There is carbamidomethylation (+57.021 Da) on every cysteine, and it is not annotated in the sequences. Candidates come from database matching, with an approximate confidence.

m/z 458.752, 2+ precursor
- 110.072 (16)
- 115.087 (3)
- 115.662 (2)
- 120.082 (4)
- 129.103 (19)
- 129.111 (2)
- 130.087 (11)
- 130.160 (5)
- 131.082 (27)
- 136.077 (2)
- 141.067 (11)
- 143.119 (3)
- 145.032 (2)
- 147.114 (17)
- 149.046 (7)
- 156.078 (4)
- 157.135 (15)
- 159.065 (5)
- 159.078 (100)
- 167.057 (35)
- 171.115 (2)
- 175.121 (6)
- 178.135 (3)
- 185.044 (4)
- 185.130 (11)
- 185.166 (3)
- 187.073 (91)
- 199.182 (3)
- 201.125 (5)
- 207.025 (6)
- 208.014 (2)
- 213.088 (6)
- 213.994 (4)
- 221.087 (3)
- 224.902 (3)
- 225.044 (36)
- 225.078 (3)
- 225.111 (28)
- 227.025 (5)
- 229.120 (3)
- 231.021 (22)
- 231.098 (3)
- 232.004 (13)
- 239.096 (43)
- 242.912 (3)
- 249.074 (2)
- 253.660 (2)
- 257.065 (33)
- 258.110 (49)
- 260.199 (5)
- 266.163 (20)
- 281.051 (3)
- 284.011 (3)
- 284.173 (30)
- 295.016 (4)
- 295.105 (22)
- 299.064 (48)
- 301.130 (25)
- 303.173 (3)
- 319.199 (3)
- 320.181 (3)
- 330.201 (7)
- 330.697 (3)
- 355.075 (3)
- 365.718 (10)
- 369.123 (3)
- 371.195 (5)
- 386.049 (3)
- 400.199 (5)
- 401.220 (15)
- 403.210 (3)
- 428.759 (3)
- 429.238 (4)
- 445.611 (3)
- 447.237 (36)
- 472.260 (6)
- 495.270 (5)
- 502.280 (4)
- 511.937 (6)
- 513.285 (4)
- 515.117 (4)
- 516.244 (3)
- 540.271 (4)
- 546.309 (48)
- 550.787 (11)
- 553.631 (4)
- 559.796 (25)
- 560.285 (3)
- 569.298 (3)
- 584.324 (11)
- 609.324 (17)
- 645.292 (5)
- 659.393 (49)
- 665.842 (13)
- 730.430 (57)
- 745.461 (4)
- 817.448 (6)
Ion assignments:
147.114,y1
284.173,y2
447.237,y3
546.309,y4
659.393,y5
330.201,y5^2+
730.430,y6
365.718,y6^2+
187.073,b2
258.110,b3
371.195,b4
129.103,y1-18
130.087,y1-17
266.163,y2-18
159.078,a2
157.135,internal AL-28
185.130,internal AL
301.130,internal YH
400.199,internal VYH
513.285,internal LVYH
110.072,immonium H
136.077,immonium Y
Suggested sequence: DAALVYHK
Confidence: 0.99
Modified residues: none
Explained intensity: 50%
Bonds covered: 6 of 7
Protein's organism: Homo sapiens
Precursor neutral mass: 915.489 Da
Stretches of unproven order: D1-A2

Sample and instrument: Origin (species): Homo sapiens. Proteins were cut into peptides with trypsin. Precursor fragmentation: HCD.